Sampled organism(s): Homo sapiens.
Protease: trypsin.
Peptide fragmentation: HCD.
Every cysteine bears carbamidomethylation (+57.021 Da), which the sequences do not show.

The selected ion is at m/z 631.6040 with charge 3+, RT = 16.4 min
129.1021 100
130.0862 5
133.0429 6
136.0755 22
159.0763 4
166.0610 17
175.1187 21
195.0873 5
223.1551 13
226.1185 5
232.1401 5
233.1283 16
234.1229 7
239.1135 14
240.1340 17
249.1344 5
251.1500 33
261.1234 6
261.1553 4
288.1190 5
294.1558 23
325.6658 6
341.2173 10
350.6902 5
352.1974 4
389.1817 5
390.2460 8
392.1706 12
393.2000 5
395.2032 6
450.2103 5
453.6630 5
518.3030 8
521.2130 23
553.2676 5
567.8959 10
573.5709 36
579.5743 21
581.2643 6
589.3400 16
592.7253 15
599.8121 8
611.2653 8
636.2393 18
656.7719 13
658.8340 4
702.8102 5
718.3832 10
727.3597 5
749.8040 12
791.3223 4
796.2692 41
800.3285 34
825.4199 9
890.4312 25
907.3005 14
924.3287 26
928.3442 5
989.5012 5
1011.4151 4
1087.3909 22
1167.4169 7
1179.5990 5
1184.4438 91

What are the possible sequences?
{"(carb)-IHTGEKPYQCDECGR": "99%"}

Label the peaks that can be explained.
- a1, 129.10
- imm C(cam), 133.04
- imm Y, 136.08
- int TG, 159.08
- y1, 175.12
- y2, 232.14
- int PY-CO, 233.13
- int HT, 239.11
- int PY, 261.12
- int TGE, 288.12
- b2, 294.16
- int PYQ, 389.18
- y3, 392.17
- b3, 395.20
- y7-H2O++, 453.66
- y4, 521.21
- a5, 553.27
- y14+++, 579.57
- b5, 581.26
- y9++, 592.73
- y5, 636.24
- y10++, 656.77
- y12++, 749.80
- y13-H2O++, 791.32
- y6, 796.27
- y13++, 800.33
- y7-NH3, 907.30
- y7, 924.33
- y8, 1087.39
- y9-NH3, 1167.42
- y9, 1184.44